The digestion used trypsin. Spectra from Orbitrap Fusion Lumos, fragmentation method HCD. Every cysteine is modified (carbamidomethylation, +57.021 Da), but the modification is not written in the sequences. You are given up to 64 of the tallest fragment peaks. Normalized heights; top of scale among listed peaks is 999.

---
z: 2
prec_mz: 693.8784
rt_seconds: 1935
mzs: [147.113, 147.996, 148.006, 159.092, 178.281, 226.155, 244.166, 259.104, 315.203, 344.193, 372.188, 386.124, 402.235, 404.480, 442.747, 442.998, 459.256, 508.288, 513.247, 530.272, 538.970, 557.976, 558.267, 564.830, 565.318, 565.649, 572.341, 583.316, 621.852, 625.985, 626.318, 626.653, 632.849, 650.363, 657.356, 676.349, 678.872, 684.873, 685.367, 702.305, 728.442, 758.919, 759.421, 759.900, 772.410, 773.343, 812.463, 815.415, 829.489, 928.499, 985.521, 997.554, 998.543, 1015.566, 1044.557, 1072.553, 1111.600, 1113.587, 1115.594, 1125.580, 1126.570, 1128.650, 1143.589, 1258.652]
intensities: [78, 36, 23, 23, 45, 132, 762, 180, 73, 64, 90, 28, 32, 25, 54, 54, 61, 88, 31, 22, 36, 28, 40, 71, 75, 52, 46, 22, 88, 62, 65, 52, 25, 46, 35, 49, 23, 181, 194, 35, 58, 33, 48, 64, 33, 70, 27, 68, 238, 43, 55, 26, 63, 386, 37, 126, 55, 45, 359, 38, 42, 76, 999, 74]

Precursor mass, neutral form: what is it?
Mass (neutral) 1385.742 Da, computed as (m/z − 1.00728) × 2.

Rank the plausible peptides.
SGNLWTRLGSAPK, 0.99

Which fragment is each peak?
147.113 y1
159.092 W immonium
226.155 y2-18
244.166 y2
259.104 b3
315.203 y3
344.193 a4
372.188 b4
402.235 y4
459.256 y5
508.288 y9^2+
530.272 a5
558.267 b5
564.830 y10^2+
572.341 y6
621.852 y11^2+
650.363 y12^2+
684.873 precursor-18^2+
685.367 precursor-17^2+
728.442 y7
812.463 y8-17
815.415 b7
829.489 y8
928.499 b8
985.521 b9
997.554 y9-18
998.543 y9-17
1015.566 y9
1044.557 a10
1072.553 b10
1115.594 a11
1125.580 b11-18
1126.570 b11-17
1128.650 y10
1143.589 b11